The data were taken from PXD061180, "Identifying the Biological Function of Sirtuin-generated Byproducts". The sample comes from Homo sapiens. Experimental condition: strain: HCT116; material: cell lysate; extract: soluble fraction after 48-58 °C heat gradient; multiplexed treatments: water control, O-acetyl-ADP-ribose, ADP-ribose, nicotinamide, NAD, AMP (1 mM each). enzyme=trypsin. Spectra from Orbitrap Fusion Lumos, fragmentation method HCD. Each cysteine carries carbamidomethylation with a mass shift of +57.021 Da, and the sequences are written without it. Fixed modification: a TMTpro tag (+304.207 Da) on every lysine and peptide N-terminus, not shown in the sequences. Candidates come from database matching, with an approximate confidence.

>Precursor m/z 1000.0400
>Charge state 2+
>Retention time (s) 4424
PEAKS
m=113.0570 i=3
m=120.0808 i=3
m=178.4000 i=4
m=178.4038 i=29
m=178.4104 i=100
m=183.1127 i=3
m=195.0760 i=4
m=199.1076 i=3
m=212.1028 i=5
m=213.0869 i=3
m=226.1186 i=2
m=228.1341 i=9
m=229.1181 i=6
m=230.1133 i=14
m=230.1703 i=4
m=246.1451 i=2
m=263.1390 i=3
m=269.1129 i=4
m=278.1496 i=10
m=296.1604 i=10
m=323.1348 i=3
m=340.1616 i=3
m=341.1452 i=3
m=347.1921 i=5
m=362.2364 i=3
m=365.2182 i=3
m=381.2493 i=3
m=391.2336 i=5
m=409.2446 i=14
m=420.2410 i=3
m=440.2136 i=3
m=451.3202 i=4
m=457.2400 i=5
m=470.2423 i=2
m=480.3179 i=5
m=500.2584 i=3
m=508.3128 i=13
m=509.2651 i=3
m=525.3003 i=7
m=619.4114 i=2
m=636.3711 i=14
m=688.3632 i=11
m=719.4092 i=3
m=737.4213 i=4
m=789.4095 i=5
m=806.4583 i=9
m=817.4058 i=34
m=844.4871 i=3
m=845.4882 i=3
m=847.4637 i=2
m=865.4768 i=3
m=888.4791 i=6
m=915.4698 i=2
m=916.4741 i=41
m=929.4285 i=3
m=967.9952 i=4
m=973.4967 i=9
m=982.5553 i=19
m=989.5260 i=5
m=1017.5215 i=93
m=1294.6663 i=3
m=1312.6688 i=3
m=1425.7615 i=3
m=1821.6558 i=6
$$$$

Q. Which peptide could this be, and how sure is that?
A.
* GYYEVTPPTLVQTQV: 0.99

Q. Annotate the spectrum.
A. 228.1341 [y2-H2O]; 229.1181 [y2-NH3]; 246.1451 [y2]; 278.1496 [int TPP-H2O]; 296.1604 [int TPP]; 347.1921 [y3]; 362.2364 [b1]; 409.2446 [int PPTL]; 457.2400 [y4-H2O]; 508.3128 [int PPTLV]; 525.3003 [b2]; 636.3711 [int PPTLVQ]; 688.3632 [b3]; 789.4095 [a4]; 817.4058 [b4]; 888.4791 [a5]; 916.4741 [b5]; 982.5553 [y9]; 989.5260 [a6]; 1017.5215 [b6]; 1294.6663 [b9-H2O]; 1312.6688 [b9]; 1425.7615 [b10]